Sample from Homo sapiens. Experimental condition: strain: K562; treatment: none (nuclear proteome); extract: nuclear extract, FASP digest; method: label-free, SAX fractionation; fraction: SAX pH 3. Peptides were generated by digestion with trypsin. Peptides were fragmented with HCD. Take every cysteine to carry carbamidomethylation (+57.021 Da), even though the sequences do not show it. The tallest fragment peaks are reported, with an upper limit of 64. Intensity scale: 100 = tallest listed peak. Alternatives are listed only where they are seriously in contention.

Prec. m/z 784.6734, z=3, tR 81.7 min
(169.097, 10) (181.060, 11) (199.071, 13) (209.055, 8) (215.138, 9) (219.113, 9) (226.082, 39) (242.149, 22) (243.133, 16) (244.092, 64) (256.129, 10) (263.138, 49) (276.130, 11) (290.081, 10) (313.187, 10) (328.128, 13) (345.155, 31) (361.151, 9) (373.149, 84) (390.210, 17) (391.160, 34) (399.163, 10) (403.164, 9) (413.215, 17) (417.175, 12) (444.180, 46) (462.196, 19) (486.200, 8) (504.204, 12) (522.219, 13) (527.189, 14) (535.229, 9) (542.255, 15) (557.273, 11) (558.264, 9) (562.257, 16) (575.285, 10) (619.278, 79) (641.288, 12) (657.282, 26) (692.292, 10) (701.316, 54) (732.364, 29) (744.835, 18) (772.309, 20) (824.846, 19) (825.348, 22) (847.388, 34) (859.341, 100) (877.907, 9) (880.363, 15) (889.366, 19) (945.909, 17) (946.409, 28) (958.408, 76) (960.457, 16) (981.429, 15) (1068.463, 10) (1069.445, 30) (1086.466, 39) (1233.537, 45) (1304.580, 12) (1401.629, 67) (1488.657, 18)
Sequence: ENFALECSPAFQVSDDEHEK - near certain, 99%
Theoretical neutral mass: 2351.0012 Da
Error: -1.2 ppm
Matched intensity: 66%
Bonds covered: 16 of 19
Protein: Shugoshin 2 (SGO2, Q562F6)
Organism: Homo sapiens
Order taken from the database: E1-N2, H18-K20
Ions assigned: 169.10 (int. PA); 215.14 (int. LE-CO); 219.11 (int. FA); 226.08 (b2-H2O+); 243.13 (int. LE); 244.09 (b2+); 256.13 (int. SPA); 290.08 (int. EC); 373.15 (b3-H2O+); 391.16 (b3+); 403.16 (int. LEC); 413.22 (y3+); 462.20 (b4+); 535.23 (y9-NH3++); 542.26 (y4+); 557.27 (b5-H2O+); 575.29 (b5+); 657.28 (y5+); 701.32 (y12++); 744.84 (y13++); 772.31 (y6+); 824.85 (y14++); 825.35 (y14++ iso1); 859.34 (y7+); 880.36 (y15-H2O++); 889.37 (y15++); 945.91 (y16++); 946.41 (y16++ iso1); 958.41 (y8+); 981.43 (y17++); 1068.46 (y9-H2O+); 1069.45 (y9-NH3+); 1086.47 (y9+); 1233.54 (y10+); 1304.58 (y11+); 1401.63 (y12+); 1488.66 (y13+)